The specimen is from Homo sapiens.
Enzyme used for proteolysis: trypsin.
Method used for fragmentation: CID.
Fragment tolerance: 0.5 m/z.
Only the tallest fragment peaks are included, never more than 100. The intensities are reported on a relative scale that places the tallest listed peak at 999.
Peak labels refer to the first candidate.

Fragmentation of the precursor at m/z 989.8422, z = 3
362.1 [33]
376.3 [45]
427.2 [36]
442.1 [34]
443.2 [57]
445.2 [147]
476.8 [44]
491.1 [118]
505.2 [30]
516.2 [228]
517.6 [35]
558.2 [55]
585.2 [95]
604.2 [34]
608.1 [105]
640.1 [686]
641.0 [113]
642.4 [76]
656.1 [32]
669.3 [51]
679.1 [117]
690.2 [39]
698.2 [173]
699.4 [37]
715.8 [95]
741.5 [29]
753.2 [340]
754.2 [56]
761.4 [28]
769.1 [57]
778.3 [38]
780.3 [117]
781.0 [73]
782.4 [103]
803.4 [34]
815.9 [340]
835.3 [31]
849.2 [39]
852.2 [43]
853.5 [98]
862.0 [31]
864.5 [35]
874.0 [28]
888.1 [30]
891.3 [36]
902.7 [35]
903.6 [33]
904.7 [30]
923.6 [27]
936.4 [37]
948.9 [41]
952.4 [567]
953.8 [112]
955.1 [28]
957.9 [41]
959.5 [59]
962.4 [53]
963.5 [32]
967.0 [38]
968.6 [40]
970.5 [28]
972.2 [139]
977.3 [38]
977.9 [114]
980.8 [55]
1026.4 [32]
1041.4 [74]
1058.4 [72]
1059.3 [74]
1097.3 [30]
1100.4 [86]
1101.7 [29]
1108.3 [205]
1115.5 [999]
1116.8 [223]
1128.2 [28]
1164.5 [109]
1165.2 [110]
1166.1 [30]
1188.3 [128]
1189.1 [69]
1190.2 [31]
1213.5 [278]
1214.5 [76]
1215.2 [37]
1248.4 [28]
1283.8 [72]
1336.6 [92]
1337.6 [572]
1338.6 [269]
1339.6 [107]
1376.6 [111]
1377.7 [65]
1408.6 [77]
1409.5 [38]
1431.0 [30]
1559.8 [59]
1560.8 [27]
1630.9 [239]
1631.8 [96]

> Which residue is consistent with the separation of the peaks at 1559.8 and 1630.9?
With a residue mass of 71.0, alanine (A) matches the gap of 71.1.

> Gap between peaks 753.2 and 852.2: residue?
The gap amounts to 99.0; the matching residue is valine (V) at residue mass 99.1.

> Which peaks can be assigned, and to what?
442.1 → y3
443.2 → b2
640.1 → y5
641.0 → y5 M+1
669.3 → b4
715.8 → b11²⁺
753.2 → y6
754.2 → y6 M+1
780.3 → b12²⁺
782.4 → b5
815.9 → b13²⁺
852.2 → y7
853.5 → b6
864.5 → b14²⁺
952.4 → b7
1058.4 → b17²⁺
1108.3 → b18²⁺
1115.5 → b8
1164.5 → b19²⁺
1213.5 → b20²⁺
1336.6 → b22-H2O²⁺ or b22-NH3²⁺
1337.6 → y11
1338.6 → y11 M+1
1408.6 → y12
1409.5 → y12 M+1
1559.8 → b12
1560.8 → b12 M+1
1630.9 → b13
1631.8 → b13 M+1

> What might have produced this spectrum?
[TMT6plex]-NVPEIAVYPAFEAPPQYVLPTYEM
Conf.: 0.99

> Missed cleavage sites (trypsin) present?
No.

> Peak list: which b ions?
b2, b4, b5, b6, b7, b8, b11, b12, b13, b14, b17, b18, b19 and b20.